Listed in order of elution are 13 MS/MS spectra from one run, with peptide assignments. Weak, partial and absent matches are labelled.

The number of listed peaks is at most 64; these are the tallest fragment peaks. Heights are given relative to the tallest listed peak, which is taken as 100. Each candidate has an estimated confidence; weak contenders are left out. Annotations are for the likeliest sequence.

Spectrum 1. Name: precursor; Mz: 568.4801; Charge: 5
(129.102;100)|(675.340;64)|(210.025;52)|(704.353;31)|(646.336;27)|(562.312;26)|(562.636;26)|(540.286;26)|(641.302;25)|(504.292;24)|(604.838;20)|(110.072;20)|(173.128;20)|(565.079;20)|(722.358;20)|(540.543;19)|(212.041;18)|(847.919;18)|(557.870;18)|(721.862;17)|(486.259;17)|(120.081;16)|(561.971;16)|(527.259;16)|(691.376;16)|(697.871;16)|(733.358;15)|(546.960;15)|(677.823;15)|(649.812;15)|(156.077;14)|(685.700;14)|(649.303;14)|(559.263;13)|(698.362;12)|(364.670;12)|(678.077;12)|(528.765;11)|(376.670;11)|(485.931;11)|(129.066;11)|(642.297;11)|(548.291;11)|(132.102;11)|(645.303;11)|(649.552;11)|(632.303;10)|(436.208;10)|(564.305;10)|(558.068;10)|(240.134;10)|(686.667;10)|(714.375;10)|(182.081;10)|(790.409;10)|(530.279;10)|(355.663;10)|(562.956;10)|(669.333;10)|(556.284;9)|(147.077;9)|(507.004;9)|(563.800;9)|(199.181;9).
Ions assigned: H immonium at 110.072; y1 at 132.102; b7-H2O²⁺ at 355.663; b7²⁺ at 364.670; b5 at 527.259; precursor-NH3⁵⁺ at 565.079; y10²⁺ at 604.838; b6 at 641.302; y18³⁺ at 646.336; y19³⁺ at 675.340; y12²⁺ at 697.871; y20³⁺ at 704.353; y21³⁺ at 733.358; y14²⁺ at 790.409; y15²⁺ at 847.919
Sequence: ERPSGNSSSGGKN[Deamidated]GQGEPARVRC[Carbamidomethyl]SHLL (85%)
PTMs: deamidation on N13 and carbamidomethylation on C23 | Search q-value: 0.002 | Organism: Homo sapiens

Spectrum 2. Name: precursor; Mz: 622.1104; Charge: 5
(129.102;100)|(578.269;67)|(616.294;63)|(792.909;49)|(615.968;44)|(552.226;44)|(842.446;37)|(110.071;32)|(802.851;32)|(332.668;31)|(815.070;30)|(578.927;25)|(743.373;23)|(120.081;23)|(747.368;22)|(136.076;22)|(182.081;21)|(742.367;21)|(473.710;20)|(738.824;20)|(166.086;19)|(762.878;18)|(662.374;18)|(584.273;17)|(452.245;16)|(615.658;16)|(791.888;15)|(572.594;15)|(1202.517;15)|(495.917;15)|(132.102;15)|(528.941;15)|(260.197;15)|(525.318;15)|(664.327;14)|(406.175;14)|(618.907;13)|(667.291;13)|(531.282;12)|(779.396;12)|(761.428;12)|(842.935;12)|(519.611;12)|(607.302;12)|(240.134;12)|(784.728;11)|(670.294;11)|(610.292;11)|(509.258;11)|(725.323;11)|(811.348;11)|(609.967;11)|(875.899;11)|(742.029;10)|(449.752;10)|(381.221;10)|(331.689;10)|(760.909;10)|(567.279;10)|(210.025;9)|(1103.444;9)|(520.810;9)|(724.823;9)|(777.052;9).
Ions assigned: H immonium at 110.071; F immonium at 120.081; y1 at 166.086; y6²⁺ at 332.668; y4 at 452.245; y5 at 567.279; y6 at 664.327; b21³⁺ at 743.373; b14-H2O²⁺ at 747.368; y14²⁺ at 762.878; b22³⁺ at 777.052; b15²⁺ at 791.888; b23³⁺ at 815.070
Sequence: STDKGESLGIKHEEAPGHRPTTNPN[Deamidated]ASKF (90%)
PTMs: deamidation on N25 | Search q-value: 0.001 | Organism: Homo sapiens

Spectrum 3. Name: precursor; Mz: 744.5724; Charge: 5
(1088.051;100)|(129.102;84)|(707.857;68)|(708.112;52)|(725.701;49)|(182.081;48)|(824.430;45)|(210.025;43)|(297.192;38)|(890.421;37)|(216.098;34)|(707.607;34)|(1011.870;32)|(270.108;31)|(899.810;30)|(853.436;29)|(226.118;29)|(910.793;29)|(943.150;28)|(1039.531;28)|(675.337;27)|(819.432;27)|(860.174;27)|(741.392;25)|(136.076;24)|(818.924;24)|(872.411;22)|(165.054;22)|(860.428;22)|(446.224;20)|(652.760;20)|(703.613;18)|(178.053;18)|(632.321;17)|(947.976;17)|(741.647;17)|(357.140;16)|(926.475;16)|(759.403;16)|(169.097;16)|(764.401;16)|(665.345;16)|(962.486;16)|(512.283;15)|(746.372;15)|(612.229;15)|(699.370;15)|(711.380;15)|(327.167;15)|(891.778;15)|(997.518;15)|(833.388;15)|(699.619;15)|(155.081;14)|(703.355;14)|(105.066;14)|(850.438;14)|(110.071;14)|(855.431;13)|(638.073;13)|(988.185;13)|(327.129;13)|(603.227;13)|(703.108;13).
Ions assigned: H immonium at 110.071; Y immonium at 136.076; y1 at 182.081; b2 at 216.098; PGD internal at 270.108; PAK internal at 297.192; GPGD internal at 327.129; b3-NH3 at 327.167; PGDS internal at 357.140; b5-H2O at 512.283; y22³⁺ at 725.701; b7 at 746.372; y16²⁺ at 818.924; y16²⁺ 13C at 819.432; y25³⁺ at 824.430; b8 at 833.388; y26³⁺ at 853.436; b9-H2O at 872.411; b9 at 890.421; y27³⁺ at 891.778; y28³⁺ at 910.793; y19²⁺ at 926.475; y29³⁺ at 943.150; y21²⁺ at 1039.531; y22²⁺ at 1088.051
Sequence: SQKSVSESGPGDSPAKPPEGSAGVARSQPPVAHAGQVY selected as M+2 (90%)
PTMs: none | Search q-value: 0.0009 | Organism: Homo sapiens

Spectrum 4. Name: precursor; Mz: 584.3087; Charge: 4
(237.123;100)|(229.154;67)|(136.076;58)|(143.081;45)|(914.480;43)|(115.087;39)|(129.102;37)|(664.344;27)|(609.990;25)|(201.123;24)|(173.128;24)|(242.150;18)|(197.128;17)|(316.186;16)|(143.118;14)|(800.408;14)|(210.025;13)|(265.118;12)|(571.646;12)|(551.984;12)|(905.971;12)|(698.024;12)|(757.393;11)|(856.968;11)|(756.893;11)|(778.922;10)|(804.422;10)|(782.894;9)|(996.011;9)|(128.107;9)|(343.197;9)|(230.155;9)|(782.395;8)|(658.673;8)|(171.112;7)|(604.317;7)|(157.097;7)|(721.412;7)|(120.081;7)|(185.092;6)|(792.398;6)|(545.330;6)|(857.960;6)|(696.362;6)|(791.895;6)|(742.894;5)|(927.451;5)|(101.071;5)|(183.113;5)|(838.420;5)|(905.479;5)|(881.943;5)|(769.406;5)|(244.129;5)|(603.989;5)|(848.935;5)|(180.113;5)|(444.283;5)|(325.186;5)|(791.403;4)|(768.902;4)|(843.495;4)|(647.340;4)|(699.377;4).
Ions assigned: Q immonium at 101.071; a2 at 115.087; GV-CO internal at 129.102; Y immonium at 136.076; b2 at 143.081; AV-CO internal at 143.118; GV internal at 157.097; AV internal at 171.112; VT-CO internal at 173.128; VT-H2O internal at 183.113; SP internal at 185.092; VT internal at 201.123; y2 at 229.154; TY-CO internal at 237.123; b3 at 242.150; TY internal at 265.118; y3 at 316.186; b4-H2O at 325.186; b4 at 343.197; y4 at 444.283; y5 at 545.330; y16³⁺ at 571.646; y17³⁺ at 609.990; y18³⁺ at 664.344; y19³⁺ at 698.024; y13²⁺ at 721.412; y14²⁺ at 778.922; y8 at 843.495; y16²⁺ at 856.968; y17-H2O²⁺ at 905.479; y17-NH3²⁺ at 905.971; y17²⁺ at 914.480; y18²⁺ at 996.011
Sequence: AAVTYN[Deamidated]GVDNNKNKGQLTKSPL selected as M+1 (90%)
PTMs: deamidation on N6 | Organism: Homo sapiens

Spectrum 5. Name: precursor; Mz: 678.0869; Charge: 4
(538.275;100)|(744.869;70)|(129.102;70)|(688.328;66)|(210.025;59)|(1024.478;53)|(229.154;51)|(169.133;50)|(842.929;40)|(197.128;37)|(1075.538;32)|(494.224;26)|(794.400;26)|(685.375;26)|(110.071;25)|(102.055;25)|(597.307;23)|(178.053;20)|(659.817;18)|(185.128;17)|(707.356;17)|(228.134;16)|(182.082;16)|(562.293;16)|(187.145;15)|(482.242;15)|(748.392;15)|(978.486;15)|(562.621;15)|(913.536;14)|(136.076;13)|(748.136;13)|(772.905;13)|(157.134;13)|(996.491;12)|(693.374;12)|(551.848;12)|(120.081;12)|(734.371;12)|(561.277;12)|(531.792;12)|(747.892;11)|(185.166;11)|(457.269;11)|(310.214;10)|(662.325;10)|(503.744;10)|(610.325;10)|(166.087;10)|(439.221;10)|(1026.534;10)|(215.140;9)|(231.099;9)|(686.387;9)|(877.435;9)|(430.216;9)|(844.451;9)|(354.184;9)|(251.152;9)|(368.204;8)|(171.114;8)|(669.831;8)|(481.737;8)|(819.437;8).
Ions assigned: E immonium at 102.055; H immonium at 110.071; F immonium at 120.081; PV-CO internal at 169.133; LG internal at 171.114; PV internal at 197.128; LGG internal at 228.134; TE internal at 231.099; PVL internal at 310.214; b6²⁺ at 354.184; b3 at 368.204; b8-H2O²⁺ at 439.221; b4 at 482.242; b9-H2O²⁺ at 503.744; y9²⁺ at 538.275; b10²⁺ at 561.277; y16³⁺ at 562.293; y5 at 597.307; y12²⁺ at 659.817; y13²⁺ at 688.328; b6 at 707.356; y6 at 734.371; y14²⁺ at 744.869; b7 at 794.400; y16²⁺ at 842.929; b8-H2O at 877.435; y8 at 978.486; b9 at 1024.478; y9 at 1075.538
Sequence: NPRNPQSTEPVLGGGEPPFHGHRDL selected as M+1 (99%)
PTMs: none | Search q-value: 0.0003 | Organism: Homo sapiens

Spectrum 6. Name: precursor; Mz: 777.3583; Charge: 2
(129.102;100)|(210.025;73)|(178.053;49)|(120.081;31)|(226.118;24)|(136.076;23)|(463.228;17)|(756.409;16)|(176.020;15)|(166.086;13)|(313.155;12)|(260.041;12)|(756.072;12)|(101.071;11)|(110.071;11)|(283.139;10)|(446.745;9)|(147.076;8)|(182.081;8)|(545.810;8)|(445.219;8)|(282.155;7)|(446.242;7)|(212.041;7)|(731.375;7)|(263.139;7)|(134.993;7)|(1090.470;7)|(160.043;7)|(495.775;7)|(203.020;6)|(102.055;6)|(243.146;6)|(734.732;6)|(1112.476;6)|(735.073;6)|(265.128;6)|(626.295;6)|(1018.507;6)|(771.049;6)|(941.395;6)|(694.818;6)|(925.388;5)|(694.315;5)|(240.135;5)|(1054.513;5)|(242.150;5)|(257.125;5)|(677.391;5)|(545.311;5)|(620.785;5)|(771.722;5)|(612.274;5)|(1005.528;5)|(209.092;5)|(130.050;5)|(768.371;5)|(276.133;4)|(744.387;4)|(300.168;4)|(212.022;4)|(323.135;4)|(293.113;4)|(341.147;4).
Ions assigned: Q immonium at 101.071; E immonium at 102.055; F immonium at 120.081; Y immonium at 136.076; y1 at 166.086; b3-H2O at 282.155; b3-NH3 at 283.139; b3 at 300.168; y2 at 313.155; b4-H2O at 445.219; b4 at 463.228; b10-NH3²⁺ at 612.274; b10²⁺ at 620.785; b5 at 626.295; b11²⁺ at 694.315; b11²⁺ 13C at 694.818; y8 at 1090.470
Sequence: GNKYYEDNKQFF selected as M+1 (90%)
PTMs: none | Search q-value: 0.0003 | Organism: Homo sapiens

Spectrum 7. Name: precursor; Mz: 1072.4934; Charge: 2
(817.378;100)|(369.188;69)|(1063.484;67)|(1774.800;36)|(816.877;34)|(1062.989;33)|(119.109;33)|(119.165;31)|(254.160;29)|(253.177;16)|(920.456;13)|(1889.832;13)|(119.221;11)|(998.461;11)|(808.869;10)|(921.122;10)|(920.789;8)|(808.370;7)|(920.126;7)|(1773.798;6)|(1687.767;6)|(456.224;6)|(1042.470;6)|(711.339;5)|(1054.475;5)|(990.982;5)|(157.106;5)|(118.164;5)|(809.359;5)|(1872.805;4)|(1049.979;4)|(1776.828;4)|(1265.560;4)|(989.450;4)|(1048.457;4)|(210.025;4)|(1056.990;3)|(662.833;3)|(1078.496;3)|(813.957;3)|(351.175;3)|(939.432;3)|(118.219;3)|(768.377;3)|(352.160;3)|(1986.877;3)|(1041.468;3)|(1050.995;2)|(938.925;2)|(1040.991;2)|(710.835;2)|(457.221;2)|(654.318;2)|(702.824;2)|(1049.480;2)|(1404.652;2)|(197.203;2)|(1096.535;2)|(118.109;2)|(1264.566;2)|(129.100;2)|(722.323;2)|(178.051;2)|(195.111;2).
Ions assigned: b2 at 254.160; b3-H2O at 351.175; b3-NH3 at 352.160; b3 at 369.188; b4 at 456.224; b13²⁺ at 654.318; b14-NH3²⁺ at 702.824; b14²⁺ at 711.339; y6 at 722.323; b16-H2O²⁺ at 808.370; b16-NH3²⁺ at 808.869; b16²⁺ at 817.378; b18²⁺ at 938.925; b10 at 939.432; b19²⁺ at 989.450; y9 at 1048.457; precursor-H2O²⁺ at 1062.989; precursor-NH3²⁺ at 1063.484; b11-NH3 at 1078.496; b14-NH3 at 1404.652; y16 at 1687.767; y17 at 1774.800; y18-NH3 at 1872.805; y18 at 1889.832; y19 at 1986.877
Sequence: RPDSPGSGNARPN[Deamidated]NPDWGTF selected as M+1 (65%); alternatively RPDSPGSGNARPNNPDWGTF selected as M+2 (20%)
Deamidation and a 13C precursor both add about 1 Da.
Organism: Homo sapiens

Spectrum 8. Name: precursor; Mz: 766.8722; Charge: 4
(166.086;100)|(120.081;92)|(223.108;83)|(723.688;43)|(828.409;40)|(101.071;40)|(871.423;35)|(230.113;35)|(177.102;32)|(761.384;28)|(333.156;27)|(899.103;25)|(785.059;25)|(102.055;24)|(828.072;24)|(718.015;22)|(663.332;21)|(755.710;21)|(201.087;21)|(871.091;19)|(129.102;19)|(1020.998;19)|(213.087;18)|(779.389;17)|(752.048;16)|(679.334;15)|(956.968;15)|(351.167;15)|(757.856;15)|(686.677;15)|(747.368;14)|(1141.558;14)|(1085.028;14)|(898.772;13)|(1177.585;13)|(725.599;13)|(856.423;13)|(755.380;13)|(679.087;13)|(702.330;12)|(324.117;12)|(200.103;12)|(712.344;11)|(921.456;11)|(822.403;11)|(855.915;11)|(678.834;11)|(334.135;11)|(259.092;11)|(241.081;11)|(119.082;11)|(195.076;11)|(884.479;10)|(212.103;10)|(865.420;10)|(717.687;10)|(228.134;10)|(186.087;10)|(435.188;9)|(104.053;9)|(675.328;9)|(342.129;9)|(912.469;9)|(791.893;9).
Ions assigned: Q immonium at 101.071; E immonium at 102.055; M immonium at 104.053; F immonium at 120.081; y1 at 166.086; QG internal at 186.087; b2 at 200.103; AE internal at 201.087; TQ-H2O internal at 212.103; y2 at 223.108; TQ internal at 230.113; EE-H2O internal at 241.081; EE internal at 259.092; y3-H2O at 333.156; y3 at 351.167; y4-NH3 at 435.188; b11²⁺ at 663.332; b18³⁺ at 723.688; b19³⁺ at 761.384; b20³⁺ at 785.059; b13²⁺ at 791.893; b21³⁺ at 828.072; b21³⁺ 13C at 828.409; b22³⁺ at 871.091; b22³⁺ 13C at 871.423; b15²⁺ at 921.456; b16²⁺ at 956.968; b17²⁺ at 1020.998; b18²⁺ at 1085.028
Sequence: AQEQARRLQEDKEQMAQQLAEETQGF selected as M+2 (99%)
PTMs: none | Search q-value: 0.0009 | Organism: Homo sapiens

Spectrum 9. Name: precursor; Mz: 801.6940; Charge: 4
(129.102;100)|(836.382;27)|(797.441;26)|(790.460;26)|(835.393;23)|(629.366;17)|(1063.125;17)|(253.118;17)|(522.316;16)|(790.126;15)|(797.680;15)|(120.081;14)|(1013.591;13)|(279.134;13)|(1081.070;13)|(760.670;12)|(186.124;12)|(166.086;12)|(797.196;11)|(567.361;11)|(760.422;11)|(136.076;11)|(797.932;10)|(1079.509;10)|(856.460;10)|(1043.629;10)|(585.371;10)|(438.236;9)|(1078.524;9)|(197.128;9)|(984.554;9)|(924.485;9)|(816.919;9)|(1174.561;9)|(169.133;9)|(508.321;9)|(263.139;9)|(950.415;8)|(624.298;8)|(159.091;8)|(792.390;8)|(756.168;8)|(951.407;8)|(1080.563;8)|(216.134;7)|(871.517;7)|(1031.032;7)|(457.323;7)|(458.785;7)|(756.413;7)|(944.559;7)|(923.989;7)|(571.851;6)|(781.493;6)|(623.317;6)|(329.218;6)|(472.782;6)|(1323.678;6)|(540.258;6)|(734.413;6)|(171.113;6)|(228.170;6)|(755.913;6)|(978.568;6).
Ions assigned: F immonium at 120.081; Y immonium at 136.076; y1 at 166.086; y2 at 253.118; b3 at 329.218; y4 at 438.236; b8²⁺ at 472.782; b9²⁺ at 522.316; b5-H2O at 567.361; b10²⁺ at 571.851; b5 at 585.371; y6 at 623.317; b11²⁺ at 629.366; b7 at 781.493; b22³⁺ at 790.126; b22³⁺ 13C at 790.460; y8 at 835.393; b16²⁺ at 871.517; y18²⁺ at 923.989; y18²⁺ 13C at 924.485; b8 at 944.559; y9 at 950.415; b19²⁺ at 1013.591; y20²⁺ at 1031.032; b9 at 1043.629; b20²⁺ at 1063.125; y10 at 1078.524; y21²⁺ at 1080.563; y21²⁺ 13C at 1081.070
Sequence: KTVKQPVYVVDVSKGIVNAVKDPDANGKSF selected as M+1 (85%); alternatively KTVKQPVYVVDVSKGIVNAVKDPDAN[Deamidated]GKSF (15%)
Deamidation and a 13C precursor both add about 1 Da.
PTMs: none | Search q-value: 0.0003 | Organism: Homo sapiens

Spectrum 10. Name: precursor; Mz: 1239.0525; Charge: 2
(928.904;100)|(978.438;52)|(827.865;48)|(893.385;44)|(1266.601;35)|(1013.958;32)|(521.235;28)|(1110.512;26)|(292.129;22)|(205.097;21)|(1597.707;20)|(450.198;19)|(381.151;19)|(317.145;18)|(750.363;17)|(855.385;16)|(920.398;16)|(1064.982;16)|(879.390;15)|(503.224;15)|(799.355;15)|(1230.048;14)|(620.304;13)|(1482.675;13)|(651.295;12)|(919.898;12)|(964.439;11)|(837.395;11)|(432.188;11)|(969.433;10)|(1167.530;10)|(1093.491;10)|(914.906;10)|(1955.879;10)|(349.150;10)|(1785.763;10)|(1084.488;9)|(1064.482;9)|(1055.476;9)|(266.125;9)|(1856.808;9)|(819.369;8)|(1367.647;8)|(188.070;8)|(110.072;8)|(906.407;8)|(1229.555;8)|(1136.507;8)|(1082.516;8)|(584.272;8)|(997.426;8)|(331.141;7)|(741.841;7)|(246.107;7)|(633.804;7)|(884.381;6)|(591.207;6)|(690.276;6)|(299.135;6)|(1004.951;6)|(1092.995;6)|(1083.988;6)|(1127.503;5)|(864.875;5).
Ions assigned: H immonium at 110.072; y1 at 205.097; TGS internal at 246.107; b3 at 266.125; y2 at 292.129; ATGS internal at 317.145; y3-H2O at 331.141; y3 at 349.150; b4 at 381.151; y4-H2O at 432.188; y4 at 450.198; y5-H2O at 503.224; y5 at 521.235; y6 at 620.304; b12²⁺ at 633.804; b6 at 651.295; b14²⁺ at 741.841; b7 at 750.363; b15²⁺ at 799.355; b16²⁺ at 827.865; b8 at 837.395; b17-H2O²⁺ at 884.381; b17²⁺ at 893.385; b18-H2O²⁺ at 919.898; b18-NH3²⁺ at 920.398; b18²⁺ at 928.904; b19-H2O²⁺ at 969.433; b19²⁺ at 978.438; b9 at 997.426; b20-H2O²⁺ at 1004.951; b20²⁺ at 1013.958; b21-H2O²⁺ at 1055.476; b21²⁺ at 1064.482; b21²⁺ 13C at 1064.982; a10 at 1082.516; b22-H2O²⁺ at 1083.988; b22-NH3²⁺ at 1084.488; b22²⁺ at 1092.995; b10-NH3 at 1093.491; b10 at 1110.512; b23-H2O²⁺ at 1127.503; b23²⁺ at 1136.507; b11 at 1167.530; precursor-H2O²⁺ at 1229.555; precursor-NH3²⁺ at 1230.048; b12 at 1266.601; b13 at 1367.647; b14 at 1482.675; b15 at 1597.707; b17 at 1785.763; b18 at 1856.808; b19 at 1955.879
Sequence: AGHDNRVSC[Carbamidomethyl]LGVTDDGMAVATGSW selected as M+1 (99%)
PTMs: carbamidomethylation on C9 | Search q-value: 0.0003

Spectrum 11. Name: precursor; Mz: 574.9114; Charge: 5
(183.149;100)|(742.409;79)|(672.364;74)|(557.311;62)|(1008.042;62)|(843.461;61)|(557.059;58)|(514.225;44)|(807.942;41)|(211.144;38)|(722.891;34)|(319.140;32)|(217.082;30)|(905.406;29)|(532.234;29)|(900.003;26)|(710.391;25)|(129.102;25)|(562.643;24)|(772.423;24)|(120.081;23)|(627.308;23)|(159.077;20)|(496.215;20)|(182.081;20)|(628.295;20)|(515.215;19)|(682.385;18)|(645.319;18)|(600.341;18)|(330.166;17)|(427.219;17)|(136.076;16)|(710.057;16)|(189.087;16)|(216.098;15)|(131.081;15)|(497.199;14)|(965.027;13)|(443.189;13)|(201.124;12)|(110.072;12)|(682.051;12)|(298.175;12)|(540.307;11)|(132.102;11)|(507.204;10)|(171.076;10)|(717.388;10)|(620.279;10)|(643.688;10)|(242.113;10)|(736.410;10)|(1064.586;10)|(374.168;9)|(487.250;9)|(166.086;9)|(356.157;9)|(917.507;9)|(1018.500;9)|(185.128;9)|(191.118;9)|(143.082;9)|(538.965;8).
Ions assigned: H immonium at 110.072; a2 at 131.081; Y immonium at 136.076; AA internal at 143.082; b2 at 159.077; TS-H2O internal at 171.076; y1 at 182.081; LP-CO internal at 183.149; AL internal at 185.128; TS internal at 189.087; IS internal at 201.124; LP internal at 211.144; NT internal at 216.098; SE internal at 217.082; PIS internal at 298.175; y2 at 319.140; ISE internal at 330.166; b4-H2O at 356.157; b4 at 374.168; PISE internal at 427.219; b5-H2O at 443.189; y4 at 507.204; b6-H2O at 514.225; b6-NH3 at 515.215; b6 at 532.234; y14³⁺ at 538.965; PISEI internal at 540.307; y15³⁺ at 562.643; y16³⁺ at 600.341; y5 at 620.279; b7-H2O at 627.308; b7-NH3 at 628.295; b7 at 645.319; y18³⁺ at 672.364; y19³⁺ at 710.057; y19³⁺ 13C at 710.391; y12²⁺ at 722.891; y20³⁺ at 742.409; y13²⁺ at 772.423; y14²⁺ at 807.942; y15²⁺ at 843.461; y16²⁺ at 900.003; y18²⁺ at 1008.042; y19²⁺ at 1064.586
Sequence: ASNTSALPISEIAAVSKRPEKVIGMHY selected as M+1 (99%)
PTMs: none | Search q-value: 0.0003 | Organism: Homo sapiens

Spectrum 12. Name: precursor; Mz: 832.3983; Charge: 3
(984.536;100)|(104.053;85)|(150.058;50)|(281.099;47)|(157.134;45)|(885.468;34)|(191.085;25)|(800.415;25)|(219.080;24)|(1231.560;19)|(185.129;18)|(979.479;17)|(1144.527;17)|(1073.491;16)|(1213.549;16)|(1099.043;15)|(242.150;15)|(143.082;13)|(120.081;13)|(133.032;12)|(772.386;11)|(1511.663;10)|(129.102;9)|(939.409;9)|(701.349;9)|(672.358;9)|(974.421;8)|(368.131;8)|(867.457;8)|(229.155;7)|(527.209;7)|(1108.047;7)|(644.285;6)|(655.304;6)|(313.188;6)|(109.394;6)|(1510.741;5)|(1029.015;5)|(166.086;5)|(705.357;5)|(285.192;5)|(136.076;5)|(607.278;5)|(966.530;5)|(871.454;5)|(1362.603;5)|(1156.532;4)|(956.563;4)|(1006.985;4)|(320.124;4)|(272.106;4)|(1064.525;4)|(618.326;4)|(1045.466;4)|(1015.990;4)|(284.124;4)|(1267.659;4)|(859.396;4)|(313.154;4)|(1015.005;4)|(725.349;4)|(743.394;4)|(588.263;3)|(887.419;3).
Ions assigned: M immonium at 104.053; F immonium at 120.081; y1 at 150.058; a2 at 157.134; b2 at 185.129; SM-CO internal at 191.085; SM internal at 219.080; b3 at 242.150; y2 at 281.099; PAD internal at 284.124; a4 at 285.192; b4 at 313.188; GFD internal at 320.124; y3 at 368.131; PADNE internal at 527.209; b7 at 644.285; PADNEK internal at 655.304; b8 at 772.386; b9-H2O at 867.457; b9 at 885.468; b10-H2O at 966.530; b19²⁺ at 979.479; b10 at 984.536; b20²⁺ at 1029.015; b21²⁺ at 1064.525; b22-H2O²⁺ at 1099.043; b22²⁺ at 1108.047; b13 at 1267.659; b15 at 1510.741; y14 at 1511.663
Sequence: AIGASEDKLVPADNEKGFDVASMM (99%)
PTMs: none | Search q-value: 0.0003 | Organism: Homo sapiens | Termini: one end was not made by the enzyme

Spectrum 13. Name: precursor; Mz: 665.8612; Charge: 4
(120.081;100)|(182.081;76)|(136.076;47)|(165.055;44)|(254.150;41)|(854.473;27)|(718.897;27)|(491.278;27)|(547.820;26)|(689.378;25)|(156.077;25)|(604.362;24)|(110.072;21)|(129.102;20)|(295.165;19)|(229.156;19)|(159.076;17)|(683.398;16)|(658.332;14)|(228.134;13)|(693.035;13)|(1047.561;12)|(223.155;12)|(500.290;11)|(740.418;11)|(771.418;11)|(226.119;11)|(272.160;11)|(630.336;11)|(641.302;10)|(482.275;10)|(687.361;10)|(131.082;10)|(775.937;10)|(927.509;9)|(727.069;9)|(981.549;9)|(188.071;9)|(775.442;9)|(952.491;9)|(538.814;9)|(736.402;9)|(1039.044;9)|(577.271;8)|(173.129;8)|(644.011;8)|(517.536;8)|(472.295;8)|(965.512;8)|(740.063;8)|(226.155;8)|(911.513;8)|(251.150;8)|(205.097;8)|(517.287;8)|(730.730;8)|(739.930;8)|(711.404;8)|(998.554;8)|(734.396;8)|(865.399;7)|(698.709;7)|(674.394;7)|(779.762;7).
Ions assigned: F immonium at 120.081; a2 at 131.082; Y immonium at 136.076; b2 at 159.076; y1 at 182.081; IGG internal at 228.134; b3-H2O at 254.150; b3 at 272.160; y2 at 295.165; PKGNNF internal at 658.332; b13-H2O²⁺ at 674.394; b13²⁺ at 683.398; b14²⁺ at 739.930; b22³⁺ at 740.063; b17²⁺ at 854.473; y8 at 952.491
Sequence: ASLPQVERGVSKIIGGDPKGNNFLY selected as M+1 (90%)
PTMs: none | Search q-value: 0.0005 | Organism: Homo sapiens

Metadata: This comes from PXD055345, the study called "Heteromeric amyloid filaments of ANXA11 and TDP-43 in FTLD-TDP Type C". The sample comes from Homo sapiens. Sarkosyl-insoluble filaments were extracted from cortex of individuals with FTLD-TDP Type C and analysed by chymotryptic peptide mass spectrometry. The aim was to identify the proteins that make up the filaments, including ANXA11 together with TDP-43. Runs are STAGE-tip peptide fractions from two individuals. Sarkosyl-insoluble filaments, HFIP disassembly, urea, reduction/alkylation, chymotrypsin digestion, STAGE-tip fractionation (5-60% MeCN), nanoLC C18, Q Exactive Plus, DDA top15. Conditions of this sample: material: prefrontal cortex, sarkosyl-insoluble filament extract; clinical group: FTLD-TDP type C; extract: sarkosyl-insoluble, chymotrypsin digest; fraction: 3. The protease here was chymotrypsin. Acquisition: HCD on Q Exactive Plus.